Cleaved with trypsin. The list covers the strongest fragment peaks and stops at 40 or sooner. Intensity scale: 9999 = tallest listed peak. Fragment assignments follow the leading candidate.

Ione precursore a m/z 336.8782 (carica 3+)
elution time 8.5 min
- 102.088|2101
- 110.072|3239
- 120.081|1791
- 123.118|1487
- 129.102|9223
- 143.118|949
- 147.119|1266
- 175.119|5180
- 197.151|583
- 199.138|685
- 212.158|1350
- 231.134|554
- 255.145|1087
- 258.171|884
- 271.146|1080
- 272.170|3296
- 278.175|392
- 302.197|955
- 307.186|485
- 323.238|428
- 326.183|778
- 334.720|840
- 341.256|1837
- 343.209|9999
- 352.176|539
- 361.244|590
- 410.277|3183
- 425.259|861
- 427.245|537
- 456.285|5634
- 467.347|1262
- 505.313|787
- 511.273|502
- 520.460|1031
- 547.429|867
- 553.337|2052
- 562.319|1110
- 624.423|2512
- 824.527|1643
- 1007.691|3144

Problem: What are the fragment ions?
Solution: 175.12 = y1, 255.15 = y2-NH3, 272.17 = y2, 326.18 = y3-NH3, 341.26 = b3, 343.21 = y3, 456.29 = b4, 553.34 = b5

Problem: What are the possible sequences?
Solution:
#1 KVIDPIAPR | 0.99

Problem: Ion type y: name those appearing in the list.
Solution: y1, y2 and y3.

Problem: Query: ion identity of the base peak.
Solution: The annotation at m/z 343.209 is y3, which stands for the last 3 residues (APR), charge 1+.

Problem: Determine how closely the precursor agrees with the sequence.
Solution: Theoretical m/z 336.8782; mass error 0.0 ppm.

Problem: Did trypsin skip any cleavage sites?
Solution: 1, namely after K1.